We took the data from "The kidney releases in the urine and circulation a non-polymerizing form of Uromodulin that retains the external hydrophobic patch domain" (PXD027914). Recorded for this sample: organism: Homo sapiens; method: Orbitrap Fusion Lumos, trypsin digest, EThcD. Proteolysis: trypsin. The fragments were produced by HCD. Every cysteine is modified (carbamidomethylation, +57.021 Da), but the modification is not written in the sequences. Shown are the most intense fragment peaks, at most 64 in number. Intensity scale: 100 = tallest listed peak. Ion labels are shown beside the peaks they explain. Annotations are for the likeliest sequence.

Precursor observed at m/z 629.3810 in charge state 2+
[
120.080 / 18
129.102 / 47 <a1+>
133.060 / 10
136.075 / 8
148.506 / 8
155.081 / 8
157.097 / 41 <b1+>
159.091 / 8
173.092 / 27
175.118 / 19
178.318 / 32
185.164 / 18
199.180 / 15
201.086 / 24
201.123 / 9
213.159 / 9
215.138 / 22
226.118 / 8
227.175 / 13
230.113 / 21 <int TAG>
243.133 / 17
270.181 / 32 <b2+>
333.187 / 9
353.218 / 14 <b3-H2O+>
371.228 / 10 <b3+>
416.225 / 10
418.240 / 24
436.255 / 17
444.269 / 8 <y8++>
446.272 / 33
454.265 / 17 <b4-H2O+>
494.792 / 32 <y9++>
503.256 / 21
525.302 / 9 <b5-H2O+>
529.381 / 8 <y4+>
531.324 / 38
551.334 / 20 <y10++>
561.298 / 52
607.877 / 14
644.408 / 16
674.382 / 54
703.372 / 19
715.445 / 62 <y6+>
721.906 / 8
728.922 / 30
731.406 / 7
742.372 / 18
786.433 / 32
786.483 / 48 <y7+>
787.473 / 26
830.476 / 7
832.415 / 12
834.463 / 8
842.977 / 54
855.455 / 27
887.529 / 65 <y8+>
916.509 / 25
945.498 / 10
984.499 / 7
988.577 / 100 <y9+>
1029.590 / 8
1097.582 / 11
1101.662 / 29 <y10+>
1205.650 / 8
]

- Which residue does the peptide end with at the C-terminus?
  Lysine, symbol K.

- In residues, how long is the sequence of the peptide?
  It contains 11 residues.

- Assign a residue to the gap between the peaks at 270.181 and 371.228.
  The separation is 101.047, consistent with threonine (T) at residue mass 101.048.

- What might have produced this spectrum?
  (carb)-IITTAGEILRK 0.85

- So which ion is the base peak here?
  Assignment for m/z 988.577: y9+, i.e. the last 9 residues (TTAGEILRK), charge 1+.

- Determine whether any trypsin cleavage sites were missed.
  Missed after R10; count 1.

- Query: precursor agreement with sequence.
  Theoretical m/z 629.3799; mass error +1.8 ppm.